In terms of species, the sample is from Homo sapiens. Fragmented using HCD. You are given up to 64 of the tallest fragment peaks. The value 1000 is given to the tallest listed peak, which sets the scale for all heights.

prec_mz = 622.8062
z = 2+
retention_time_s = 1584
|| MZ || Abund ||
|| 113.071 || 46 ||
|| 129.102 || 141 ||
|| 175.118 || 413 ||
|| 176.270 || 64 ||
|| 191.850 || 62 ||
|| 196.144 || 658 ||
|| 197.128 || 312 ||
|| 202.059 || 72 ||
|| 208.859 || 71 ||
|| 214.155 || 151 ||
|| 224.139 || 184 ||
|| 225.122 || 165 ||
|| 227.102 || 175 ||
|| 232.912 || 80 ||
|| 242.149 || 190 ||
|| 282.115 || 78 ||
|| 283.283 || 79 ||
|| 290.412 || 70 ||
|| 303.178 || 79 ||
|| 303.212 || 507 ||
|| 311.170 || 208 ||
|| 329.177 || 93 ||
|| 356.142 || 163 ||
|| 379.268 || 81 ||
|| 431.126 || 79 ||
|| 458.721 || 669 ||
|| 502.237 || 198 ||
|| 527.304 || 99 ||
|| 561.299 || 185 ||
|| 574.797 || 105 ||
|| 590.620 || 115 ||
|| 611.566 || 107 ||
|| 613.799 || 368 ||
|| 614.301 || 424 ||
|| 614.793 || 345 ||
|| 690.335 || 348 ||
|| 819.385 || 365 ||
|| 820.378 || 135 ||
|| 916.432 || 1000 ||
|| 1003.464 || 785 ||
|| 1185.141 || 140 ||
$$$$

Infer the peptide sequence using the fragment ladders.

The precursor sits at m/z 622.8062 with charge 2+, so the neutral mass is 1243.598 Da.

y ions read from the C-terminal end; the starting point is water plus a proton (19.018):
y1 175.118: +156.100 = R
y2 303.212: +128.094 = K
y4 561.299: +258.087 = a gap consistent with E + E
y5 690.335: +129.036 = E
y6 819.385: +129.050 = E
y7 916.432: +97.047 = P
y8 1003.464: +87.032 = S
From the end of the y ladder to the whole peptide (MH+): 241.14 = possibly L/I + Q (order not shown)

b ladder as read from the N-terminus, with a proton (1.007) as the base:
b2 242.149: +241.142 = possibly L/I + Q (order not shown)
b3 329.177: +87.028 = S

That gives [241.142]SPEE[258.087]KR; these steps do not settle the rest.

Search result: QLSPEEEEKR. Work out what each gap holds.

QL weighs 241.143, for the gap of 241.142.
EE weighs 258.085, for the gap of 258.087.
Peptide mass: 1243.604 Da (calculated).

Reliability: almost certain, 99%
Peak labels: y1 175.118, a2 214.155, b2-H2O 224.139, b2-NH3 225.122, PE internal 227.102, b2 242.149, y2 303.212, b3-H2O 311.170, b3 329.177, PEE internal 356.142, y7++ 458.721, y8++ 502.237, y4 561.299, precursor-H2O++ 613.799, precursor-H2O++ isotope 614.301, y5 690.335, y6 819.385, y7 916.432, y8 1003.464